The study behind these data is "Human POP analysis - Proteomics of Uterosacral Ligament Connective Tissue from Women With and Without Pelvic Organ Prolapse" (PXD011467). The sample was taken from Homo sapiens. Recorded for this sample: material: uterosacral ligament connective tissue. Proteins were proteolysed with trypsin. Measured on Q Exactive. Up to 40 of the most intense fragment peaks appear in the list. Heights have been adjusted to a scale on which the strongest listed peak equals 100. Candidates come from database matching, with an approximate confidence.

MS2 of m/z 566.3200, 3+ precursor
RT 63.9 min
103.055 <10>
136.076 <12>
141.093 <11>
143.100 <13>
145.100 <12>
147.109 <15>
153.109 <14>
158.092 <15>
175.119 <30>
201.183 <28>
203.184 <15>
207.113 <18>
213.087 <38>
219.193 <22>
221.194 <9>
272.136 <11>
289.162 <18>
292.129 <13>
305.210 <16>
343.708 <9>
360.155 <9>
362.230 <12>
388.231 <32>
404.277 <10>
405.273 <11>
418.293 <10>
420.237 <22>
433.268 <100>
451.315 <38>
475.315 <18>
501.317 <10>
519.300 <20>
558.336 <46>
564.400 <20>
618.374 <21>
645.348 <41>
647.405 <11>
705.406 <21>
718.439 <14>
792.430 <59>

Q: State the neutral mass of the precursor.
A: A neutral mass of 1695.938 Da follows from (m/z − 1.00728) × 3.

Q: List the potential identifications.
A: (+304.21)-QPDFISFGLVGGR
Confidence: fairly confident

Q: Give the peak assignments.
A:
b1 433.268
b4 792.430
y6 558.336
b3 645.348
int PD 213.087
y4 388.231
y1 175.119
y7 705.406
y3 289.162
y1-NH3 158.092
int SFG 292.129
a1 405.273
y3-NH3 272.136
y5 501.317
int PDF 360.155

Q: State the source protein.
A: Basement membrane-specific heparan sulfate proteoglycan core protein (HSPG2, P98160), residues 3720 to 3732.